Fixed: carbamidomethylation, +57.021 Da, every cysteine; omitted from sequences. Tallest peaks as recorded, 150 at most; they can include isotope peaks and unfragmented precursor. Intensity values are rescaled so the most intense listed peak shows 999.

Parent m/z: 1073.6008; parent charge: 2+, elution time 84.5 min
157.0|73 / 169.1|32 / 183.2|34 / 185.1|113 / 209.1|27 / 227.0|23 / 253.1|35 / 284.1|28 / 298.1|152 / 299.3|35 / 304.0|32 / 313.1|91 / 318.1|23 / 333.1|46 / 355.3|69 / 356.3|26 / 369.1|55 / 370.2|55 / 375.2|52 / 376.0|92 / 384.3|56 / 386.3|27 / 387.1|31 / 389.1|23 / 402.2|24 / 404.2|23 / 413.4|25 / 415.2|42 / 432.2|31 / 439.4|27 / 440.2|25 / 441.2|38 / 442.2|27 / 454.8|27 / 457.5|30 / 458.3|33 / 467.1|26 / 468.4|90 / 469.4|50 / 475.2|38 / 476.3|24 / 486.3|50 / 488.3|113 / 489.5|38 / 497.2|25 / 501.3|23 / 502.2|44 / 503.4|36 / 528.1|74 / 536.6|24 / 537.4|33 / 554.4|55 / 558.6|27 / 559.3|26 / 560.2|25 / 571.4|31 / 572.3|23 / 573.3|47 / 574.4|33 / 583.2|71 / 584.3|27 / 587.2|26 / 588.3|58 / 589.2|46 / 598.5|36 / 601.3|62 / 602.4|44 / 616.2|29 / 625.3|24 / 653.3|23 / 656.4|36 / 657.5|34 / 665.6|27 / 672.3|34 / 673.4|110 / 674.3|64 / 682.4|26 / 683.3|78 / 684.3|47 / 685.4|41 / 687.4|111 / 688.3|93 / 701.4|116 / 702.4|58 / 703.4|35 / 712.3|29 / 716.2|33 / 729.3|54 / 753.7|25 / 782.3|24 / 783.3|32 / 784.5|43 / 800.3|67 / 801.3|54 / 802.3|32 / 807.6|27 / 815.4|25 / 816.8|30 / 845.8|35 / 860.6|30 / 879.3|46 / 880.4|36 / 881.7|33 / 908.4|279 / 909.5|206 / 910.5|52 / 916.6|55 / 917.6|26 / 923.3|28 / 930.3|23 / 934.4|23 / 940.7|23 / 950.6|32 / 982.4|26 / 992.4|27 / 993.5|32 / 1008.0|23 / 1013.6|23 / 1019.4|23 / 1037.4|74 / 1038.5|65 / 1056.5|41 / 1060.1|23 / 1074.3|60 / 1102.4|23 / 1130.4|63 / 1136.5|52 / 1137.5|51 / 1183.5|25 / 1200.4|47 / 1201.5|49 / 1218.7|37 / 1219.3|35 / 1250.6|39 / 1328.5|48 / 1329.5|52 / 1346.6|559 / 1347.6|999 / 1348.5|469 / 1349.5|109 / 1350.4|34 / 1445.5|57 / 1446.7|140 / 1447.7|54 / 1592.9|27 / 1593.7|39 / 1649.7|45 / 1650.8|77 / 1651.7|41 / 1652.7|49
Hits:
  AIIAQGFVPIVEPEVDIHAK (high, 99%)
PTMs: none; Theoretical neutral mass: 2145.1834 Da; Error: +1.7 ppm; Intensity explained: 29%; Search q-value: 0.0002; Protein match: fructose-bisphosphate aldolase (HMPREF0389_00042, D6GR38); Location: 164-183
Matched peaks:
  468.4 y4
  583.2 y5 +D
  682.4 y6 +V
  908.4 y8 +PE
  1037.4 y9 +E
  1136.5 y10 +V
  1346.6 y12 +PI
  1592.9 y14 +FV
  1649.7 y15 +G
  185.1 b2 +AI
  298.1 b3 +I
  369.1 b4 +A
  497.2 b5 +Q
  554.4 b6 +G
  701.4 b7 +F
  800.3 b8 +V
  537.4 b6-NH3
  683.3 b7-H2O
  782.3 b8-H2O
  783.3 b8-NH3
  993.5 b10-NH3
  1446.7 b14-H2O
  157.0 a2
  673.4 a7
  584.3 y5 13C
  702.4 b7 13C
  909.5 y8 13C

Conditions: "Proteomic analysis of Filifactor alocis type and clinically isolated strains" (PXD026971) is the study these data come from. The sample comes from Filifactor alocis. Recorded for this sample: material: cells; medium: fastidious anaerobe agar; time: 3 days; extract: tryptic digest (PreOmics iST). The proteins underwent trypsin digestion. Instrument used: Orbitrap Fusion. Fragmentation used: HCD. Low-resolution MS/MS; allow 0.5 m/z on fragment masses.